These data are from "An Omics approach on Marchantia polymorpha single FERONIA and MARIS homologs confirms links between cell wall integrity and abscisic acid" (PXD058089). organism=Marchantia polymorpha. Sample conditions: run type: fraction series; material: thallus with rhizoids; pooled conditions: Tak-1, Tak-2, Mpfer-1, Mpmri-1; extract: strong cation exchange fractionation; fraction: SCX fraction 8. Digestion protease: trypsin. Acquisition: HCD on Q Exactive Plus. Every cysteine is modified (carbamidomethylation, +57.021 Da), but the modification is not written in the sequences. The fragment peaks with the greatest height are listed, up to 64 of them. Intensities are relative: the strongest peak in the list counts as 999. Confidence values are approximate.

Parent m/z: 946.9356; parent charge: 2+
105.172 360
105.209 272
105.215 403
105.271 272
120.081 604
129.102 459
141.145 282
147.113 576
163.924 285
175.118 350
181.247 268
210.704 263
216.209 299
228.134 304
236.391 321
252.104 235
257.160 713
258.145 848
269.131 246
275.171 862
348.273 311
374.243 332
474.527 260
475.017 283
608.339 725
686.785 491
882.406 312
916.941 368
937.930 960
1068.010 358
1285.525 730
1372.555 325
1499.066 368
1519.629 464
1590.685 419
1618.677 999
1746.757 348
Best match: ERYAGSEFTEDSFVQK
Reliability: 0.90
Modified residues: none; Formula: C83H121N21O30; Share of listed intensity explained: 64%; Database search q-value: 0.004; Measured neutral mass: 1891.857 Da
Peak annotations:
1618.677 → b14
937.930 → parent-H2O(2+)
275.171 → y2
258.145 → y2-NH3
1285.525 → b11
608.339 → y5
257.160 → y2-H2O
120.081 → immonium F
147.113 → y1
686.785 → b12(2+)
1519.629 → b13
129.102 → y1-H2O
1590.685 → y14-NH3
1746.757 → b15
374.243 → y3
1372.555 → b12
882.406 → y15(2+)
228.134 → int(VQ)